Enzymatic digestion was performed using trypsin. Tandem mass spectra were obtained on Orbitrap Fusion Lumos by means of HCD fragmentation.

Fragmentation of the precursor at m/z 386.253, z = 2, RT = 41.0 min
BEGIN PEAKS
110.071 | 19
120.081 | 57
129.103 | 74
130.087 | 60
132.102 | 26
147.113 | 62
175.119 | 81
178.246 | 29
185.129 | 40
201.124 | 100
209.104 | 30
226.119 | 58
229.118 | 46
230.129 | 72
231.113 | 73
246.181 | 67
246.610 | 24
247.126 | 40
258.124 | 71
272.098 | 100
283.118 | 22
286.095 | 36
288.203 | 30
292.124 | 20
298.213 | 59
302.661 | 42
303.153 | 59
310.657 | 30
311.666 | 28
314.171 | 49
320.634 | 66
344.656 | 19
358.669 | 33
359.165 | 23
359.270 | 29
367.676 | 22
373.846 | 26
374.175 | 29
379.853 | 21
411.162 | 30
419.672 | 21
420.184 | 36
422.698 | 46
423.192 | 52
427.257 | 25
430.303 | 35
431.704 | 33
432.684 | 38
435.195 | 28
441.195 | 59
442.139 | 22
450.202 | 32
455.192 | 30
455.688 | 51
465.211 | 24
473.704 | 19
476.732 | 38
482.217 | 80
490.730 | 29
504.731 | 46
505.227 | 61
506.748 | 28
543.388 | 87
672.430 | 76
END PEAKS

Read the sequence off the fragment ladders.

The uncharged mass of the precursor at m/z 386.253 (2+) is 770.491 Da.

y-ion series, C-terminus onward, starting at 19.018 (water plus a proton):
y1 147.113: +128.095 = K
y2 246.181: +99.068 = V
y3 359.270: +113.089 = L/I
y4 430.303: +71.033 = A
y5 543.388: +113.085 = L/I
y6 672.430: +129.042 = E
MH+ exceeds the last y ion by 99.07, corresponding to V

Peptide: VELALVK | calculated mass: 770.490 Da. The mass differences alone cannot distinguish L from I.

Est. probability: 0.99
Peak identities: 201.124 [a2], 543.388 [y5], 672.430 [y6], 129.103 [y1-H2O], 246.181 [y2], 147.113 [y1], 130.087 [y1-NH3], 298.213 [int. LAL], 314.171 [int. ELA], 229.118 [b2], 430.303 [y4], 359.270 [y3], 427.257 [int. ELAL]